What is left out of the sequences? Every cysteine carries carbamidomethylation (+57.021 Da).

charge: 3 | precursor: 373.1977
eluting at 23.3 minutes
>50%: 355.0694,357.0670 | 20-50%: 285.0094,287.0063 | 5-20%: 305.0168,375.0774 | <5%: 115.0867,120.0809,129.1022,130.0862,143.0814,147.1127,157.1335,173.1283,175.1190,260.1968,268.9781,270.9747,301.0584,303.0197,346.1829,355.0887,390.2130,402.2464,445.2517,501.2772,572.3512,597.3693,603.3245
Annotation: y1 (175.1190); y3 (346.1829); y4 (445.2517)
Suggested sequence: MAIDK(gg)VNGR, 90%
Theoretical neutral mass: 1116.5710 Da; Share of listed intensity explained: 1%; Bonds covered: 3 of 8; Protein match: Nuclear cap-binding complex, subunit NCBP1/CBP80 (A0A0F7SP02); Taxon: Phaffia rhodozyma; Observed mass: 1116.571 Da; Order taken from the database: M1-K5, N7-G8

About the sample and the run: Organism(s): Phaffia rhodozyma. Digestion of the proteins employed trypsin. Tandem mass spectra were obtained on Q Exactive HF-X by means of HCD fragmentation.